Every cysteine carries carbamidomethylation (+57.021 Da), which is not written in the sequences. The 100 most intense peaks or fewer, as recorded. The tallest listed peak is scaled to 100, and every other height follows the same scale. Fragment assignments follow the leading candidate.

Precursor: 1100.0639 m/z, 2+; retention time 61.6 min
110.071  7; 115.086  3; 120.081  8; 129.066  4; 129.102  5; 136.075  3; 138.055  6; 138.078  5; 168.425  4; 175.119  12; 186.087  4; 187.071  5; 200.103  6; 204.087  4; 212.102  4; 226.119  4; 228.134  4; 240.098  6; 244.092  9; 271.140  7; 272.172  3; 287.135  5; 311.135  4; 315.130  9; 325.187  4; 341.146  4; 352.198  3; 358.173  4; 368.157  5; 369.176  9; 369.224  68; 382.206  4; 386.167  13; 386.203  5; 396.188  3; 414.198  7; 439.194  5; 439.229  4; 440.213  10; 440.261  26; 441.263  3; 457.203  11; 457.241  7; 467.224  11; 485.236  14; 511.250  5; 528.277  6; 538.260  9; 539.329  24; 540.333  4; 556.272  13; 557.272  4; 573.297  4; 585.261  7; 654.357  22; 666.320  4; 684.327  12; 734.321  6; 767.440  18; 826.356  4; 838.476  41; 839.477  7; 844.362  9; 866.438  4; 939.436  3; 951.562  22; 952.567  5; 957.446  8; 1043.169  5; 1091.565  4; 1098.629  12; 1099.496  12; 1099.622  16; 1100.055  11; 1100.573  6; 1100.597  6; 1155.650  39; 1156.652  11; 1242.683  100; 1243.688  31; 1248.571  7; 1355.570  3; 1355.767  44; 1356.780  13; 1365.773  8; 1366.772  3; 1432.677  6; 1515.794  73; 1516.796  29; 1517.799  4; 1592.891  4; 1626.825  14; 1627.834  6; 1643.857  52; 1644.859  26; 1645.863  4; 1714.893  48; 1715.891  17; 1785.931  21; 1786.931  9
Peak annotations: 120.081 = imm F, 129.066 = internal GA, 129.102 = a2, 175.119 = y1, 187.071 = internal GE, 200.103 = internal AQ, 244.092 = internal GEG, 271.140 = internal AAQ, 272.172 = y2, 315.130 = internal GEGA, 352.198 = y3-NH3, 369.224 = y3, 386.203 = a5, 396.188 = b5-H2O, 414.198 = b5, 440.261 = y4, 441.263 = y4 M+1, 457.241 = a6, 467.224 = b6-H2O, 485.236 = b6, 528.277 = a7, 538.260 = b7-H2O, 539.329 = y5, 540.333 = y5 M+1, 556.272 = b7, 557.272 = b7 M+1, 654.357 = y6, 666.320 = b8-H2O, 684.327 = b8, 767.440 = y7, 826.356 = b9-H2O, 838.476 = y8, 839.477 = y8 M+1, 844.362 = b9, 939.436 = b10-H2O, 951.562 = y9, 952.567 = y9 M+1, 957.446 = b10, 1155.650 = y11, 1156.652 = y11 M+1, 1242.683 = y12, 1243.688 = y12 M+1, 1248.571 = b13, 1355.767 = y13, 1356.780 = y13 M+1, 1432.677 = b15, 1515.794 = y14, 1516.796 = y14 M+1, 1517.799 = y14 M+2, 1626.825 = y15-NH3, 1627.834 = y15-NH3 M+1, 1643.857 = y15, 1644.859 = y15 M+1, 1645.863 = y15 M+2, 1714.893 = y16, 1715.891 = y16 M+1, 1785.931 = y17, 1786.931 = y17 M+1
Top hit: VGEGAAAQCISGFIALDVAPPR, very high, 99%
Modifications: only the fixed ones
Formula: C96H155N27O30S
Precursor error: -1.0 ppm
Cleavages seen: 16 of 21
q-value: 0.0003
Observed mass: 2198.113 Da

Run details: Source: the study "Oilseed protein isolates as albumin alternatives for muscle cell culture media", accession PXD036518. Conditions of this sample: organism: Brassica napus; material: rapeseed protein isolate; extract: alkaline extraction, acid precipitation, soluble at pH 7.2, ultrafiltration 3 kDa. Cleavage enzyme: trypsin. Instrument used: Orbitrap Exploris 480. Fragmentation used: HCD.